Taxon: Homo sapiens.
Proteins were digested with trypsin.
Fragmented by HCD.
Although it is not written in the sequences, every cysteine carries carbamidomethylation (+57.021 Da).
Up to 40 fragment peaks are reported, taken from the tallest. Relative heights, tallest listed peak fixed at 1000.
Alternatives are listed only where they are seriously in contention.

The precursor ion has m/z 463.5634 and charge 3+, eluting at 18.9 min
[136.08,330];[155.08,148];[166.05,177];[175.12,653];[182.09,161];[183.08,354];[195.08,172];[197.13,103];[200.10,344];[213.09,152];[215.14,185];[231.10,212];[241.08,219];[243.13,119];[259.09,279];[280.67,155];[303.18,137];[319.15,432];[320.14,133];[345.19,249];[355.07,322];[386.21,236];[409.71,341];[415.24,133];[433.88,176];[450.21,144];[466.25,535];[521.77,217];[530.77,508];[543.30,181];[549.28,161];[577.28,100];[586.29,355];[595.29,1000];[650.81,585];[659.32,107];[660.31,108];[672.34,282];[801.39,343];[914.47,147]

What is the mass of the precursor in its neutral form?
By the relation M = (m/z − 1.00728) × 3, M is 1387.668 Da.

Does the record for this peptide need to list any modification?
Yes, report deamidation on Q3.

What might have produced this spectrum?
AQQ(deam)ELEEQTRR
Confidence: almost certain, 99%

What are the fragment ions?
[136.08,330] [unassigned];[155.08,148] [unassigned];[166.05,177] [unassigned];[175.12,653] [y1];[182.09,161] [b2-H2O];[183.08,354] [b2-NH3];[195.08,172] [unassigned];[197.13,103] [unassigned];[200.10,344] [b2];[213.09,152] [unassigned];[215.14,185] [int. EL-CO];[231.10,212] [int. Q(deam)E-CO];[241.08,219] [int. Q(deam)E-H2O];[243.13,119] [int. EL];[259.09,279] [int. Q(deam)E];[280.67,155] [y4 2+];[303.18,137] [unassigned];[319.15,432] [unassigned];[320.14,133] [unassigned];[345.19,249] [y5 2+];[355.07,322] [unassigned];[386.21,236] [int. QTR];[409.71,341] [y6 2+];[415.24,133] [y3-NH3];[433.88,176] [unassigned];[450.21,144] [unassigned];[466.25,535] [y7 2+];[521.77,217] [y8-H2O 2+];[530.77,508] [y8 2+];[543.30,181] [y4-NH3];[549.28,161] [unassigned];[577.28,100] [unassigned];[586.29,355] [y9-H2O 2+];[595.29,1000] [y9 2+];[650.81,585] [y10-NH3 2+];[659.32,107] [y10 2+];[660.31,108] [unassigned];[672.34,282] [y5-NH3];[801.39,343] [y6-NH3];[914.47,147] [y7-NH3]